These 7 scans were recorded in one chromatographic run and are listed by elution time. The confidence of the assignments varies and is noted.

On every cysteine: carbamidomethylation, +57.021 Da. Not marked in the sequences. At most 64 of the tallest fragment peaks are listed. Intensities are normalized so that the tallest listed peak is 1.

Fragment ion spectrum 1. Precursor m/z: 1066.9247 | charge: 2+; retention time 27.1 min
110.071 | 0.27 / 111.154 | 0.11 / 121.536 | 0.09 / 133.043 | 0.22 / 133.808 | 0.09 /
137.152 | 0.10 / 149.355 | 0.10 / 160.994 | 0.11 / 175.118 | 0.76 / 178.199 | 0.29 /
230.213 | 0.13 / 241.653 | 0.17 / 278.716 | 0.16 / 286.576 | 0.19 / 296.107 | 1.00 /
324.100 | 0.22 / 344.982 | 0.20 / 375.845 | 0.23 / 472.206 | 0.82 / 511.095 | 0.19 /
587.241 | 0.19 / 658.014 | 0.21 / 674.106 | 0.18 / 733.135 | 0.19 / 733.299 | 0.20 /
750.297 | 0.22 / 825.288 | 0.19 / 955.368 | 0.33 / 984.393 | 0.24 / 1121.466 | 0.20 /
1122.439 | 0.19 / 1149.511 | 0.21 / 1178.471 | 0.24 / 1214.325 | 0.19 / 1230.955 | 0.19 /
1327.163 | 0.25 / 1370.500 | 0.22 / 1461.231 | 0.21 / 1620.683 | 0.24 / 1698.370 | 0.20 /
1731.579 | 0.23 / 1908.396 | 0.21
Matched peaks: 110.07 (imm(H)), 133.04 (a1), 175.12 (y1), 296.11 (a2), 324.10 (b2), 472.21 (y3), 587.24 (y4), 750.30 (y5), 955.37 (b7), 984.39 (y7), 1121.47 (y8), 1178.47 (y9)
Matches:
* CYECGE[Methyl]K[Methyl]GHYAYDCHR 0.40
* CYE[Methyl]CGEK[Methyl]GHYAYDCHR 0.35
* CYE[Methyl]CGE[Methyl]KGHYAYDCHR 0.10
Same sequence; the site is what is uncertain.
From protein: Serine/arginine-rich splicing factor 7 (Srsf7, Q8BL97)
Position in protein: 135-150

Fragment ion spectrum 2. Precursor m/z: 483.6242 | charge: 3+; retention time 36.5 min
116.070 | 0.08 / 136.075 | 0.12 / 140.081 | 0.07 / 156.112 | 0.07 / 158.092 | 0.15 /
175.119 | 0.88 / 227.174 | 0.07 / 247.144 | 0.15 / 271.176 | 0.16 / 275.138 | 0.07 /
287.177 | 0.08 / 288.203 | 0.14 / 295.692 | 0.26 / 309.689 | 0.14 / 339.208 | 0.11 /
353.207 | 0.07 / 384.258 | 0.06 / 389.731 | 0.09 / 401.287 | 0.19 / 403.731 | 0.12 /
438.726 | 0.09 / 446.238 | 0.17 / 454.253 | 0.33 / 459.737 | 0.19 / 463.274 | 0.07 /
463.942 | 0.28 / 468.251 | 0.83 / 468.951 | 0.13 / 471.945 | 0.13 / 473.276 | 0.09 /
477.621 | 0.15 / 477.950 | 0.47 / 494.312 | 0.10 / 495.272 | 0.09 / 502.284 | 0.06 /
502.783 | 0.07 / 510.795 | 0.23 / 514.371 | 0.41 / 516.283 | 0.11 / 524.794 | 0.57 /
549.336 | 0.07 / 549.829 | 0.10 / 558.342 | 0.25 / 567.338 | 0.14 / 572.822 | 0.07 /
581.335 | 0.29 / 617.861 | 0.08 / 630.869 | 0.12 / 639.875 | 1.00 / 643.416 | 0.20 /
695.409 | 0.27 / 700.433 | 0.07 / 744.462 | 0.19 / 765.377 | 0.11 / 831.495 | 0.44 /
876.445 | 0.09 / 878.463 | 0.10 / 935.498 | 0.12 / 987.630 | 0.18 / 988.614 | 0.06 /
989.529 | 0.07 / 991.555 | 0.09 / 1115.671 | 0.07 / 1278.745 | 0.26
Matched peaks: 136.08 (imm(Y)), 158.09 (y1-NH3), 175.12 (y1), 227.17 (int LL), 271.18 (y2-NH3), 288.20 (y2), 309.69 (b4++), 353.21 (b5++), 384.26 (y3-NH3), 401.29 (y3), 403.73 (b6++), 459.74 (b7-NH3++), 468.25 (b7++), 477.62 (precursor-H2O+++), 477.95 (precursor-NH3+++), 514.37 (y4), 516.28 (b8-NH3++), 524.79 (b8++), 572.82 (b9-NH3++), 581.34 (b9++), 643.42 (y5), 744.46 (y6), 831.50 (y7), 935.50 (b7)
Matches:
* RYQK[Trimethyl]STELLIR 0.85
Bond coverage: 7 of 10

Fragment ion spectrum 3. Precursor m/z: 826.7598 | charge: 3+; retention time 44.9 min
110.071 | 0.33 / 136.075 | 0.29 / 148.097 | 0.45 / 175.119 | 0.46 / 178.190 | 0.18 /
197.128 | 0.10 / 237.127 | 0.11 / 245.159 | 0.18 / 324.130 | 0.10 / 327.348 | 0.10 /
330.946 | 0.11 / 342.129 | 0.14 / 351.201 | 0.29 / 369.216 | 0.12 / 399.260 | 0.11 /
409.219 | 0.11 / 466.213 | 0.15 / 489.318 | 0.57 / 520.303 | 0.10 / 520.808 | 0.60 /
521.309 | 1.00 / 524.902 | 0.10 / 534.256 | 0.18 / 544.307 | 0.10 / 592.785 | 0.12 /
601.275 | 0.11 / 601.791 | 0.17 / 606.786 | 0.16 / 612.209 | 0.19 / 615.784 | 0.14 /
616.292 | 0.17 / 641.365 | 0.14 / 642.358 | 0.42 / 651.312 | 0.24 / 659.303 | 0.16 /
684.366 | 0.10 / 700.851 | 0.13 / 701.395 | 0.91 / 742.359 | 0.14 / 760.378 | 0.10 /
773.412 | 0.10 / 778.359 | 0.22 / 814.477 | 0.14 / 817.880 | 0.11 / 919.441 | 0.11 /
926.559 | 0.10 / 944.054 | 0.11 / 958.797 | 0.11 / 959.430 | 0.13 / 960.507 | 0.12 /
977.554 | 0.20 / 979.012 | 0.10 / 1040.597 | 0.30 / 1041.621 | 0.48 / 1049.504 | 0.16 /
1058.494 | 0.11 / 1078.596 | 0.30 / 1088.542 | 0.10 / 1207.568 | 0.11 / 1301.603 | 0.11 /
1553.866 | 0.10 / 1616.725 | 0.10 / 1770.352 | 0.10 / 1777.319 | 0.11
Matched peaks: 110.07 (imm(H)), 136.08 (imm(Y)), 175.12 (y1), 245.16 (y4++), 351.20 (y6++), 369.22 (int PDK[Dimethyl]), 409.22 (b4), 489.32 (y4), 534.26 (b10++), 606.79 (b11-H2O++), 615.78 (b11++), 651.31 (b12++), 684.37 (y6-NH3), 700.85 (b13++), 701.40 (y6), 742.36 (b14-H2O++), 814.48 (y7), 960.51 (y8-NH3), 977.55 (y8), 1049.50 (b10-H2O), 1078.60 (y9), 1301.60 (b12)
Matches:
* ATVHDNK[Dimethyl]DGTYAVTYIPDK[Dimethyl]TGR 0.35

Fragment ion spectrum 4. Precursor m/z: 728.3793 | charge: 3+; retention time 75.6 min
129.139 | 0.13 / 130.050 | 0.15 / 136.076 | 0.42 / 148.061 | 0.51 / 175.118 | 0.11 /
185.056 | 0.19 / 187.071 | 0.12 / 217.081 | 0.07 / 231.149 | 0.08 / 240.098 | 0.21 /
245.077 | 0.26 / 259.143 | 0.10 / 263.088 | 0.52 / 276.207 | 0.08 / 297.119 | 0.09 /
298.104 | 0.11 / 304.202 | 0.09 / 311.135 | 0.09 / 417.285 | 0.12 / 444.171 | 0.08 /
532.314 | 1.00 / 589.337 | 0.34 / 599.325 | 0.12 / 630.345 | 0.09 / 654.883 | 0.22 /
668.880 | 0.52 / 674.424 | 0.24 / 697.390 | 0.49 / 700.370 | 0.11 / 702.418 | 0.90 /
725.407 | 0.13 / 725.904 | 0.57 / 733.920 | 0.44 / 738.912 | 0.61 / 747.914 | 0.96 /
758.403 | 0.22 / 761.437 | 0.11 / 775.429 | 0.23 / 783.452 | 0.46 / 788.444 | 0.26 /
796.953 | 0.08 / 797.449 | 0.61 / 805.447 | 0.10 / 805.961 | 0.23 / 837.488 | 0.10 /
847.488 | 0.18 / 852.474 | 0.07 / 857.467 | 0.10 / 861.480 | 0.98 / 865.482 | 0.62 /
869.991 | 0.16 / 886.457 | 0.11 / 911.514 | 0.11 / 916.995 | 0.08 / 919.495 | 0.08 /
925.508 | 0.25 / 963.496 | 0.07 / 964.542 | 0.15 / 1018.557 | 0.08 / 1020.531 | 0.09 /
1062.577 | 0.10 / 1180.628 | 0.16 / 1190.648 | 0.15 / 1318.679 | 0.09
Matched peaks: 129.14 (a1), 130.05 (y1-H2O), 136.08 (imm(Y)), 148.06 (y1), 187.07 (int AD), 217.08 (int SE), 245.08 (y2-H2O), 263.09 (y2), 276.21 (a2), 304.20 (b2), 417.29 (b3), 444.17 (y4-H2O), 532.31 (b4), 589.34 (b5), 668.88 (b11++), 674.42 (a6), 697.39 (b12++), 702.42 (b6), 738.91 (b13-H2O++), 747.91 (b13++), 788.44 (b14-H2O++), 797.45 (b14++), 837.49 (a7), 852.47 (b15-H2O++), 861.48 (b15++), 865.48 (b7), 917.00 (b16-NH3++), 925.51 (b16++), 1180.63 (b10)
Matches:
* K[Dimethyl]FLDGIYVSEK[Dimethyl]GTVQQADE 0.80
* [Dimethyl]-KFLDGIYVSEK[Dimethyl]GTVQQADE 0.05
Same sequence; the site is what is uncertain.

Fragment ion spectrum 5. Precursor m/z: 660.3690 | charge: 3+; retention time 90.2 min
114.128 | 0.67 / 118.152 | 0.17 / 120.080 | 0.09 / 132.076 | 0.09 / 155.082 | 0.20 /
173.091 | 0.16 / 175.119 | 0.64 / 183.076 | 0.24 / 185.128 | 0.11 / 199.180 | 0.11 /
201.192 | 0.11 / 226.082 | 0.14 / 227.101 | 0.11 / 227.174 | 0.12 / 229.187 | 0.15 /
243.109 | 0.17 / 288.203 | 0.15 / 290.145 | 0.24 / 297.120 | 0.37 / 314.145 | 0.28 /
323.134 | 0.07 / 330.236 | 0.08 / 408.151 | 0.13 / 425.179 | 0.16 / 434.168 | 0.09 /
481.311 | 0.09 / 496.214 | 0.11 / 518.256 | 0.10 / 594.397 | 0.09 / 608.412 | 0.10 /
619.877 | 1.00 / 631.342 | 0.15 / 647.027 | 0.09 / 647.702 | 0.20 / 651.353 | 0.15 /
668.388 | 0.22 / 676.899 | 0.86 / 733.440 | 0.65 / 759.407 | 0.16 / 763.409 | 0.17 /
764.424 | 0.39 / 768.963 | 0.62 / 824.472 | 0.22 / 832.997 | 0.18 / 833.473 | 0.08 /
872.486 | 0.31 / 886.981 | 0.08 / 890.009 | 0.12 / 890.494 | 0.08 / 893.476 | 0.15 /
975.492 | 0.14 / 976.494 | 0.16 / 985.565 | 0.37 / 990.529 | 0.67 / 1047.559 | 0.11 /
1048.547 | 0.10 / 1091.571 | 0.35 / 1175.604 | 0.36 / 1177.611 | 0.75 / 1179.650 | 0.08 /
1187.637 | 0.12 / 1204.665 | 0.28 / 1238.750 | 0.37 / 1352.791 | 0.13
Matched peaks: 173.09 (a2), 175.12 (y1), 183.08 (b2-H2O), 185.13 (int AI), 199.18 (int LL-CO), 227.17 (int LL), 243.11 (int NQ), 290.15 (y2), 297.12 (b3-H2O), 314.15 (int ANQ), 425.18 (b4-H2O), 481.31 (int INPK[Dimethyl]), 496.21 (b5-H2O), 518.26 (y4), 608.41 (int PK[Dimethyl]LLQ), 619.88 (y10++), 631.34 (y5), 668.39 (y11-NH3++), 676.90 (y11++), 733.44 (y12++), 759.41 (y6), 768.96 (y13++), 824.47 (y14-NH3++), 833.00 (y14++), 872.49 (y7), 890.01 (y15++), 985.57 (y8), 1238.75 (y10), 1352.79 (y11)
Matches:
* EANQAINPK[Dimethyl]LLQLVEDR 0.90
Bond coverage: 13 of 16
From protein: Probable ATP-dependent RNA helicase DDX5 (Ddx5, Q61656)
Position in protein: 462-478

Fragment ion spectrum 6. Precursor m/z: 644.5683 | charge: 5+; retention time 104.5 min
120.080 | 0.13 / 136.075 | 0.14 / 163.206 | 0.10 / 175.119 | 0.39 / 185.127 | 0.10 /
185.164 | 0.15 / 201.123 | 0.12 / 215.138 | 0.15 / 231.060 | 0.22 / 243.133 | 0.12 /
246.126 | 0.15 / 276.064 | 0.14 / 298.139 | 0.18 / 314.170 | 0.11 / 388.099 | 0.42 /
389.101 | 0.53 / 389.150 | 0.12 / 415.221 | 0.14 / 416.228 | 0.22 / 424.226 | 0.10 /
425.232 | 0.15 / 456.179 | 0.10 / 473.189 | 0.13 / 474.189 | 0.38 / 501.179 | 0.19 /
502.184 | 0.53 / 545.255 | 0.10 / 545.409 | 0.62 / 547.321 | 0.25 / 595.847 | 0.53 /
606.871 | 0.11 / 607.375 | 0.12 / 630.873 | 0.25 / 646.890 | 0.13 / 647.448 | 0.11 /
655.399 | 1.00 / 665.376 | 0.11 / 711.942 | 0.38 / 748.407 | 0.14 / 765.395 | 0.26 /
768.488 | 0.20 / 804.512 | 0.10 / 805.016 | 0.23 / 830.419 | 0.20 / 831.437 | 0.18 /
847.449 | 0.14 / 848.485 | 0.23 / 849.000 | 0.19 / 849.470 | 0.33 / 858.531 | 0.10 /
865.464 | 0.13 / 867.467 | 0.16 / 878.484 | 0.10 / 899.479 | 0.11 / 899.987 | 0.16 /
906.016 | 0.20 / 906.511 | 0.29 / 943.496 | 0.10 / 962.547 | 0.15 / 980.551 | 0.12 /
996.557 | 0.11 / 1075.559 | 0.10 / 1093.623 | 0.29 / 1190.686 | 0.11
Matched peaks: 175.12 (y1), 314.17 (int LEA), 389.15 (int LDC), 545.41 (y4), 606.87 (y10++), 607.38 (y10++ 13C), 646.89 (y11-NH3++), 655.40 (y11++), 711.94 (y12++), 768.49 (y13++), 848.49 (y14++), 858.53 (y7), 906.02 (y15++), 906.51 (y15++ 13C), 962.55 (y16++)
Matches:
* [Dimethyl:2H(4)]-K[Dimethyl:2H(4)]DGSASGTTLLEALDCILPPTRPTDK[Dimethyl:2H(4)]PLR 0.40

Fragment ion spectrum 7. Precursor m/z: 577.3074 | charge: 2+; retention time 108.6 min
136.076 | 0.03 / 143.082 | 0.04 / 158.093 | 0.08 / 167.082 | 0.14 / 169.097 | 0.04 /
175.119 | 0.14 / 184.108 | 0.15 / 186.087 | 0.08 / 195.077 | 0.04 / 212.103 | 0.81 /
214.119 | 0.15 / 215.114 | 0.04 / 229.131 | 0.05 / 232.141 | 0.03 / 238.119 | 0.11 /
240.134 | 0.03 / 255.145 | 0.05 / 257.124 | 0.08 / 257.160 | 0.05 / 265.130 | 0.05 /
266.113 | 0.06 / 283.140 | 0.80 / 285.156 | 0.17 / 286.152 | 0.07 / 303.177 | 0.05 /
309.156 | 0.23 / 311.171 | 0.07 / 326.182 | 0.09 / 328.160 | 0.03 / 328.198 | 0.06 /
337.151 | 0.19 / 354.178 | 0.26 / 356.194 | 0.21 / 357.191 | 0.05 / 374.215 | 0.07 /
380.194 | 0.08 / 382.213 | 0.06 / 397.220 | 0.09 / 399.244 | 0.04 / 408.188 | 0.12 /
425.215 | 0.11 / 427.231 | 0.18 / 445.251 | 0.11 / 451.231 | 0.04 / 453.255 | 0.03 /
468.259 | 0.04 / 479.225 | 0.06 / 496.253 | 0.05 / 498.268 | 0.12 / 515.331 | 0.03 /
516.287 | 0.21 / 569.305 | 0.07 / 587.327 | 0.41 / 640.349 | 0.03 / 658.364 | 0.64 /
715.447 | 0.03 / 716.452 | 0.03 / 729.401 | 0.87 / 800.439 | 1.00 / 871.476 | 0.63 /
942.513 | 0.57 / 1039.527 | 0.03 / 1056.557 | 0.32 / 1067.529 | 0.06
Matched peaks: 143.08 (int AA), 158.09 (y1-NH3), 175.12 (y1), 184.11 (a2), 186.09 (int NA), 195.08 (b2-NH3), 212.10 (b2), 214.12 (int AAA), 215.11 (y2-NH3), 232.14 (y2), 255.15 (a3), 257.12 (int NAA), 265.13 (b3-H2O), 266.11 (b3-NH3), 283.14 (b3), 285.16 (int AAAA), 286.15 (y3-NH3), 303.18 (y3), 326.18 (a4), 328.16 (int NAAA), 337.15 (b4-NH3), 354.18 (b4), 357.19 (y4-NH3), 374.22 (y4), 397.22 (a5), 408.19 (b5-NH3), 425.22 (b5), 445.25 (y5), 468.26 (a6), 479.23 (b6-NH3), 496.25 (b6), 516.29 (y6), 587.33 (y7), 658.36 (y8), 729.40 (y9), 800.44 (y10), 871.48 (y11), 942.51 (y12), 1039.53 (y13-NH3), 1056.56 (y13)
Matches:
* PNAAAAAAAAAAGR 0.99
Bond coverage: 13 of 13
From protein: Polypyrimidine tract-binding protein 2 (Ptbp2, Q91Z31)
Position in protein: 313-326

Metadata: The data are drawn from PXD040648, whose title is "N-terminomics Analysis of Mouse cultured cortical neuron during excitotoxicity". The specimen is from Mus musculus. The study asks which neuronal proteins are proteolytically processed during glutamate-induced excitotoxicity, using N-terminomics (TAILS) on cultured mouse cortical neurons. Untreated neurons and neurons treated with 100 µM glutamate, with or without 20 µM calpeptin, for 30 or 240 min were differentially dimethyl-labelled and combined 1:1, in three biological replicates. These runs appear to be fractions of a calpeptin plus glutamate, 240 min, replicate 3 mix. The sample: strain: C57BL/6; material: primary cortical neurons (embryonic, 7 days in vitro); medium: neurobasal medium with B27; extract: N-terminal peptide enrichment (TAILS); fraction: fraction 2. The peptides come from proteins digested with trypsin. Instrument: LTQ Orbitrap; fragmentation: HCD.